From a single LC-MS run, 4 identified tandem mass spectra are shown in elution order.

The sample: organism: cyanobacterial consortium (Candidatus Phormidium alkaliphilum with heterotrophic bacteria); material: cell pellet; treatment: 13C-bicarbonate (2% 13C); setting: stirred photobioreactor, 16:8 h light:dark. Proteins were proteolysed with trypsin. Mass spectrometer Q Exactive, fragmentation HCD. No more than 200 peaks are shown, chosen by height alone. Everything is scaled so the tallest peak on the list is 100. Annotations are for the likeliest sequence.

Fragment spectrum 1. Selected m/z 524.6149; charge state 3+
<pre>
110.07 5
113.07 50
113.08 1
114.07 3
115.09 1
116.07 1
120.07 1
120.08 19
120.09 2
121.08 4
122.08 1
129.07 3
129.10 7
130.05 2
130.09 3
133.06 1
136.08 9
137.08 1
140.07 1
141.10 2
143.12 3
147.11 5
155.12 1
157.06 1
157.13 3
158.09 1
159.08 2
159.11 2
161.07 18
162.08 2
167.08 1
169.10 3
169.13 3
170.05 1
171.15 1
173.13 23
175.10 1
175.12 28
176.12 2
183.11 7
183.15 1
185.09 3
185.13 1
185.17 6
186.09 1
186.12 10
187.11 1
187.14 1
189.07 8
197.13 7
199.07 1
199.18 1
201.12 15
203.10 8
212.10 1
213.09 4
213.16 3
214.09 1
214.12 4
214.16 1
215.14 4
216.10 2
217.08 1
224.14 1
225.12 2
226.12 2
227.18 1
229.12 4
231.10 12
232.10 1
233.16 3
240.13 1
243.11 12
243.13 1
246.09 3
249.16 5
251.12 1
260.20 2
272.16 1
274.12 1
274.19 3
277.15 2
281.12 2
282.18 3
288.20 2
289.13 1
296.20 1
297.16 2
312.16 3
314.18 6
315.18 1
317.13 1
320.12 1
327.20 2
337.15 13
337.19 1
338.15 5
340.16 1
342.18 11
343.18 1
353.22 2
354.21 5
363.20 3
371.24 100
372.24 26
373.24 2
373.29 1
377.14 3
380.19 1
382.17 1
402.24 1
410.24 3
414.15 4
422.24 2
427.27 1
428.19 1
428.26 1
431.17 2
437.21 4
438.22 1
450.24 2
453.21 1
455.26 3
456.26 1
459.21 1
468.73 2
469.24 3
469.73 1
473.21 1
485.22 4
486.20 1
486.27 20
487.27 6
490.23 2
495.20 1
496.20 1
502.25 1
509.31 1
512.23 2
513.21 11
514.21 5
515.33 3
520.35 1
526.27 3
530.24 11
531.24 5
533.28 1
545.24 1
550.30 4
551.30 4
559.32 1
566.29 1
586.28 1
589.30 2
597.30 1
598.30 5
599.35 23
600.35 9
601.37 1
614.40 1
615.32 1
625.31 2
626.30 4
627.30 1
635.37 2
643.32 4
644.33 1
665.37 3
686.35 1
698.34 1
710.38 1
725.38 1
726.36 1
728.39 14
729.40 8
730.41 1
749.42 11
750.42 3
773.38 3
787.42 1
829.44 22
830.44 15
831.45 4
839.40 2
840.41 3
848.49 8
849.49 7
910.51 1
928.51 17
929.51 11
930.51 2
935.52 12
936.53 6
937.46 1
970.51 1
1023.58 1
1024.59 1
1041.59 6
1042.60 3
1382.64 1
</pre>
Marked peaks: 129.07 internal GA, 158.09 y1-NH3, 161.07 a2, 162.08 a2 isotope, 169.13 internal PV-CO, 173.13 internal VT-CO, 175.12 y1, 176.12 y1 isotope, 183.11 internal VT-H2O, 185.09 internal DP-CO, 185.17 internal VI-CO, 186.09 internal AN, 186.12 y3++, 189.07 b2, 197.13 internal PV, 201.12 internal VT, 203.10 internal TE-CO, 213.09 internal DP, 213.16 internal VI, 214.12 internal NV, 215.14 internal EI-CO, 225.12 internal EI-H2O, 229.12 internal ID, 231.10 internal TE, 232.10 internal TE isotope, 243.11 internal GAN, 243.13 internal EI, 246.09 b3, 274.19 y2, 312.16 internal DPV, 317.13 b4, 327.20 internal NVI, 342.18 internal GANV, 343.18 internal GANV isotope, 354.21 y3-NH3, 371.24 y3, 372.24 y3 isotope, 373.24 y3 2nd isotope, 414.15 b5-NH3, 431.17 b5, 459.21 internal TEID, 469.24 y4-NH3, 486.27 y4, 487.27 y4 isotope, 502.25 a6, 512.23 b6-H2O, 513.21 b6-NH3, 514.21 b6-NH3 isotope, 530.24 b6, 531.24 b6 isotope, 599.35 y5, 600.35 y5 isotope, 625.31 b7-H2O, 626.30 b7-NH3, 627.30 b7-NH3 isotope, 643.32 b7, 644.33 b7 isotope, 710.38 y6-H2O, 728.39 y6, 729.40 y6 isotope, 730.41 y6 2nd isotope, 829.44 y7, 830.44 y7 isotope, 831.45 y7 2nd isotope, 928.51 y8, 929.51 y8 isotope, 930.51 y8 2nd isotope, 1023.58 y9-H2O, 1041.59 y9
Hits: {"GMGANVIVTEIDPVR selected as M+1": 0.99}
Bonds covered: 13 of 14
Precursor neutral mass: 1570.823 Da (M+1 peak)

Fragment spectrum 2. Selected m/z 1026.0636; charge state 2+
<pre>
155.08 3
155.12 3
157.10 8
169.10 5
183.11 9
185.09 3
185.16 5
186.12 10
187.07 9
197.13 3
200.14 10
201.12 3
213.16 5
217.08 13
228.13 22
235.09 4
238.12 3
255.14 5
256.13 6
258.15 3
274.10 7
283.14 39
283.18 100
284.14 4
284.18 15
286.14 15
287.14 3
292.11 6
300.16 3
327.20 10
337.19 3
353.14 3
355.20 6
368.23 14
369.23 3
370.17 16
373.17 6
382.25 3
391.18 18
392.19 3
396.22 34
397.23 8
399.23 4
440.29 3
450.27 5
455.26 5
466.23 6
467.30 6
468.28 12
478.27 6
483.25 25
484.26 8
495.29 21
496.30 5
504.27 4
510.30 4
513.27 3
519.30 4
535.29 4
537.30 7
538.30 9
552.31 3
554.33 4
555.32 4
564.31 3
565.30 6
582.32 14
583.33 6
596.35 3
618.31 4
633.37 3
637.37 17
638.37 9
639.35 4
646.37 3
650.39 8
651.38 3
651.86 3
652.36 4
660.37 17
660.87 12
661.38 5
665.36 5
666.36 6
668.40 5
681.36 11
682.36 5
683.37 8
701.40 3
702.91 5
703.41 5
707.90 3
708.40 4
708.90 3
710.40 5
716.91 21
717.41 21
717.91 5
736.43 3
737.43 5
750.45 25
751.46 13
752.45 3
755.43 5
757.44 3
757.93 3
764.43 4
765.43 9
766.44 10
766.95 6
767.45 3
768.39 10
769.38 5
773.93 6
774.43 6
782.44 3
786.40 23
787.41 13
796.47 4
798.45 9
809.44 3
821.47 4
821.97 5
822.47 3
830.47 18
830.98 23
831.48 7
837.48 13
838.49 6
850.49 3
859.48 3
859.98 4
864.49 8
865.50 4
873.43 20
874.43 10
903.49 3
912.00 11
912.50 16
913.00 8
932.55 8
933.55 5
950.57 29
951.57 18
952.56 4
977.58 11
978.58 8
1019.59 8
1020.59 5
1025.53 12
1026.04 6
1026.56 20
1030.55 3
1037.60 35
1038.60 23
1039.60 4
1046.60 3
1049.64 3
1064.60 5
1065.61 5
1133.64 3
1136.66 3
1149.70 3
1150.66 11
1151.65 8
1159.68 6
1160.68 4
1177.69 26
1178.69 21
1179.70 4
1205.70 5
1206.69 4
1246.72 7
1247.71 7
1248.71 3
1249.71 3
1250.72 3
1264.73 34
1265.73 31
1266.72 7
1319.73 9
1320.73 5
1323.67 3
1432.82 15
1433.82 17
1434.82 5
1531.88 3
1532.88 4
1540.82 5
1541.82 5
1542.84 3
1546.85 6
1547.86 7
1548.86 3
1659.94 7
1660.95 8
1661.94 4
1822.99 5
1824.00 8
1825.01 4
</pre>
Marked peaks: 200.14 a3, 217.08 y2-H2O, 228.13 b3, 235.09 y2, 238.12 internal PGT-H2O, 256.13 internal PGT, 258.15 internal GTV, 274.10 y3-H2O, 283.14 internal PAN, 283.18 internal PGK, 284.14 internal PAN isotope, 284.18 internal PGK isotope, 286.14 internal VGQ[Deamidated], 287.14 internal VGQ[Deamidated] isotope, 292.11 y3, 327.20 internal NIV, 355.20 internal PGTV, 370.17 internal SPAN, 373.17 y4-H2O, 382.25 internal VPGK, 391.18 y4, 392.19 y4 isotope, 396.22 internal PANI, 397.23 internal PANI isotope, 399.23 internal IVGQ[Deamidated], 468.28 internal PGTVL, 495.29 internal PANIV, 496.30 internal PANIV isotope, 504.27 y5, 510.30 b6, 538.30 internal PGKPGT, 552.31 internal PANIVG, 618.31 y6, 646.37 b8-H2O, 707.90 b16-H2O++, 708.40 b16-NH3++, 708.90 b16-NH3++ isotope, 716.91 b16++, 717.41 b16++ isotope, 717.91 b16++ 2nd isotope, 737.43 a9, 765.43 b9, 768.39 y8-H2O, 769.38 y8-H2O isotope, 773.93 b17++, 774.43 b17++ isotope, 786.40 y8, 787.41 y8 isotope, 821.47 b18-H2O++, 821.97 b18-NH3++, 822.47 b18-NH3++ isotope, 830.47 b18++, 830.98 b18++ isotope, 831.48 b18++ 2nd isotope, 864.49 b10, 865.50 b10 isotope, 873.43 y9, 874.43 y9 isotope, 912.00 y19++, 912.50 y19++ isotope, 913.00 y19++ 2nd isotope, 977.58 b11, 978.58 b11 isotope, 1046.60 b12-H2O, 1064.60 b12, 1065.61 b12 isotope, 1149.70 a13, 1159.68 b13-H2O, 1160.68 b13-H2O isotope, 1177.69 b13, 1178.69 b13 isotope, 1179.70 b13 2nd isotope, 1246.72 b14-H2O, 1247.71 b14-NH3, 1248.71 b14-NH3 isotope, 1249.71 b14-NH3 2nd isotope, 1264.73 b14, 1265.73 b14 isotope, 1432.82 b16, 1433.82 b16 isotope, 1434.82 b16 2nd isotope, 1540.82 y16, 1541.82 y16 isotope, 1542.84 y16 2nd isotope, 1546.85 b17, 1547.86 b17 isotope, 1548.86 b17 2nd isotope, 1659.94 b18, 1660.95 b18 isotope, 1661.94 b18 2nd isotope, 1822.99 y19, 1824.00 y19 isotope, 1825.01 y19 2nd isotope
Hits: {"GAVPGKPGTVLSISPANIVGQ[Deamidated]S selected as M+1": 0.90}
Bonds covered: 13 of 21
Precursor neutral mass: 2050.113 Da (M+1 peak)

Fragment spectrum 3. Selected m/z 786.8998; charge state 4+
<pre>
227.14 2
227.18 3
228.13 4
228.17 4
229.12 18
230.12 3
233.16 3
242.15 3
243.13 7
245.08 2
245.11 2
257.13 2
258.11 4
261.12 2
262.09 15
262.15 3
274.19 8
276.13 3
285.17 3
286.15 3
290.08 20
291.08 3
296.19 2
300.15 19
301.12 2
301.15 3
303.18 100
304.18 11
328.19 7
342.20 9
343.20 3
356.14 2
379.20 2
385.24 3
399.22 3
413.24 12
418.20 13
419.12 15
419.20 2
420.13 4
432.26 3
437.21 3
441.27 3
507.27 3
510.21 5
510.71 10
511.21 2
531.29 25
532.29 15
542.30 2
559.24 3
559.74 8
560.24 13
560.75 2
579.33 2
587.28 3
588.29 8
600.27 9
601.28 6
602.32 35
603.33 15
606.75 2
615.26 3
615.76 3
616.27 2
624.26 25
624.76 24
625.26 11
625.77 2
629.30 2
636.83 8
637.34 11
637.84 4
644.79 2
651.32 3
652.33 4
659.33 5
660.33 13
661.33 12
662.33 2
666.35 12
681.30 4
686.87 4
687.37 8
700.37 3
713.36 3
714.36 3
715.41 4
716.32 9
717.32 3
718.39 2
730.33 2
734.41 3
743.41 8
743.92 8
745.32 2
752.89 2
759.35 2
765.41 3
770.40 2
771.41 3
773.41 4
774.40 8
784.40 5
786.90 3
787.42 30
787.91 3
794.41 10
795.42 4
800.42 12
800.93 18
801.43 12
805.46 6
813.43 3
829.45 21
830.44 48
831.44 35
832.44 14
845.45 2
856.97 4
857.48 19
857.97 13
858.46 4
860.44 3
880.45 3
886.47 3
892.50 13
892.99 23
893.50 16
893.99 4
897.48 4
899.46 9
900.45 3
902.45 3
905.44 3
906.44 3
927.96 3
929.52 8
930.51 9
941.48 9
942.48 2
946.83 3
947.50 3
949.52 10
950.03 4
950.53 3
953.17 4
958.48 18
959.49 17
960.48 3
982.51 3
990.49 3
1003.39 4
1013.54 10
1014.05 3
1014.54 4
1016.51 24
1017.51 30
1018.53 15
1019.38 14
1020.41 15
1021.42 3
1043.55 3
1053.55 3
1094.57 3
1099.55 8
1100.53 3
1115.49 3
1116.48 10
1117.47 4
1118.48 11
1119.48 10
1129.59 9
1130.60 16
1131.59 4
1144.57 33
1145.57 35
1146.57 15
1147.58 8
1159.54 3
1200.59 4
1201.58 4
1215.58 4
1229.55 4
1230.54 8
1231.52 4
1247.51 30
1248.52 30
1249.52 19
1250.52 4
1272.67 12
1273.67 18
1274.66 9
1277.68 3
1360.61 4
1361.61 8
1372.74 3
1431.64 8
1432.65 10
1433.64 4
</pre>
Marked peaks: 228.13 internal NL, 228.17 internal VK, 229.12 internal EV, 230.12 internal EV isotope, 243.13 internal EL, 245.08 internal DE, 262.09 a2, 285.17 y2-H2O, 286.15 y2-NH3, 290.08 b2, 291.08 b2 isotope, 300.15 internal AID, 301.15 internal AID isotope, 303.18 y2, 304.18 y2 isotope, 328.19 internal DLV, 342.20 internal VEI, 343.20 internal VEI isotope, 413.24 internal VEIA, 418.20 y3, 419.12 b3, 419.20 y3 isotope, 420.13 b3 isotope, 441.27 internal IDLV, 510.21 b8++, 510.71 b8++ isotope, 511.21 b8++ 2nd isotope, 531.29 y4, 532.29 y4 isotope, 559.74 b9++, 602.32 y5, 603.33 y5 isotope, 615.26 b10-H2O++, 615.76 b10-H2O++ isotope, 624.26 b10++, 624.76 b10++ isotope, 625.26 b10++ 2nd isotope, 636.83 y10++, 637.34 y10++ isotope, 637.84 y10++ 2nd isotope, 715.41 y6, 716.32 b12++, 734.41 y12-NH3++, 800.42 y13++, 800.93 y13++ isotope, 801.43 y13++ 2nd isotope, 829.45 y7, 856.97 y14++, 892.50 y15++, 941.48 y8-NH3, 942.48 y8-NH3 isotope, 958.48 y8, 959.49 y8 isotope, 990.49 b25+++, 1013.54 y17++, 1014.05 y17++ isotope, 1118.48 b9, 1119.48 b9 isotope, 1144.57 y9, 1145.57 y9 isotope, 1146.57 y9 2nd isotope, 1147.58 y9 3rd isotope, 1247.51 b10, 1248.52 b10 isotope, 1249.52 b10 2nd isotope, 1250.52 b10 3rd isotope, 1272.67 y10, 1273.67 y10 isotope, 1274.66 y10 2nd isotope, 1360.61 b11, 1361.61 b11 isotope, 1431.64 b12, 1432.65 b12 isotope
Hits: {"C[Carbamidomethyl]EELSRDEVEIAIDLVKWENLALDQR selected as M+1": 0.99}
Bonds covered: 18 of 25
Precursor neutral mass: 3143.570 Da (M+1 peak)

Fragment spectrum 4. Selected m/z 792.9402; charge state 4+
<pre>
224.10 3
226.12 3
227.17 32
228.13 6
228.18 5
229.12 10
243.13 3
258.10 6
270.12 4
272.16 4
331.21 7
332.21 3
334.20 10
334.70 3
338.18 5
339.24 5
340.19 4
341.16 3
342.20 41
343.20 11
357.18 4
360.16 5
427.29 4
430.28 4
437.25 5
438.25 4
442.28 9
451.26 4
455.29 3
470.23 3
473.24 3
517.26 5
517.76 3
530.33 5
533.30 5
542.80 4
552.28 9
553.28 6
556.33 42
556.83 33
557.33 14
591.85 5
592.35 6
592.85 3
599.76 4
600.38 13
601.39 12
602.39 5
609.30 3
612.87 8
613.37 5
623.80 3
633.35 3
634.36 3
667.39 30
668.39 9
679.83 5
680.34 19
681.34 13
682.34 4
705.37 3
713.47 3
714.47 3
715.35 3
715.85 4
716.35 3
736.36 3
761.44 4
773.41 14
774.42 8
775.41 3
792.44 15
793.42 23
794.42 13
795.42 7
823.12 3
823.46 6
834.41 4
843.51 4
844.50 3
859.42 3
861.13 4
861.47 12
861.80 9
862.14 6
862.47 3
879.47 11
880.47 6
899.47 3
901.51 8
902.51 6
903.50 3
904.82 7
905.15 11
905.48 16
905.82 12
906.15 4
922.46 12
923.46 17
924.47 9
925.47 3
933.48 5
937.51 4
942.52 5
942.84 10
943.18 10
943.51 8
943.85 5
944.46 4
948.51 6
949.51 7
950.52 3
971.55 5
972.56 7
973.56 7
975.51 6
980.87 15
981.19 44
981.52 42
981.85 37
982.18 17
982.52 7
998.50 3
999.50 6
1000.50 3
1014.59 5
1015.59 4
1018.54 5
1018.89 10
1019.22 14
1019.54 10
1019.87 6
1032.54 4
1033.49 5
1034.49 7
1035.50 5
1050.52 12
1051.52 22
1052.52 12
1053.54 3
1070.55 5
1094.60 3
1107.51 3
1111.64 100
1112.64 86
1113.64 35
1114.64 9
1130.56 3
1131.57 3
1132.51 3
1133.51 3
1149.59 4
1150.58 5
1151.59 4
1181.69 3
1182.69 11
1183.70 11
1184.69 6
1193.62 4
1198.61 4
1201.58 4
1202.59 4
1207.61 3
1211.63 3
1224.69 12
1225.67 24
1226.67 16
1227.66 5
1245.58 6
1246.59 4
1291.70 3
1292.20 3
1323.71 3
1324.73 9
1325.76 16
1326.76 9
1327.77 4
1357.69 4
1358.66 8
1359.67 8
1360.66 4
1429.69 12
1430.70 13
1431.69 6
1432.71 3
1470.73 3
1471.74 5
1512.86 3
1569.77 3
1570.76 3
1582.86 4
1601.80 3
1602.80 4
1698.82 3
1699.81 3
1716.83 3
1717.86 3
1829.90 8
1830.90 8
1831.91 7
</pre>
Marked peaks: 227.17 b2, 228.18 b2 isotope, 339.24 internal PLK, 342.20 b3, 343.20 b3 isotope, 357.18 internal NEI, 360.16 internal DLM, 427.29 a4, 451.26 y7++, 455.29 b4, 473.24 internal LDLM, 530.33 y4, 556.33 y9++, 556.83 y9++ isotope, 557.33 y9++ 2nd isotope, 612.87 y10++, 613.37 y10++ isotope, 679.83 b12++, 680.34 b12++ isotope, 773.41 y6, 774.42 y6 isotope, 792.44 prec++++, 861.13 y22+++, 861.47 y22+++ isotope, 861.80 y22+++ 2nd isotope, 862.14 y22+++ 3rd isotope, 901.51 y7, 902.51 y7 isotope, 904.82 y23+++, 905.15 y23+++ isotope, 942.52 y24+++, 980.87 y25+++, 1014.59 y8, 1015.59 y8 isotope, 1018.54 y26+++, 1094.60 y9-NH3, 1111.64 y9, 1112.64 y9 isotope, 1113.64 y9 2nd isotope, 1114.64 y9 3rd isotope, 1224.69 y21-H2O++, 1325.76 y11, 1326.76 y11 isotope, 1327.77 y11 2nd isotope, 1358.66 b12, 1359.67 b12 isotope, 1360.66 b12 2nd isotope, 1471.74 b13, 1582.86 y13
Hits: {"ILDLMDADSLRDILAWTIPLKNEILER selected as M+2": 0.99}
Bonds covered: 15 of 26
Precursor neutral mass: 3167.732 Da (M+2 peak)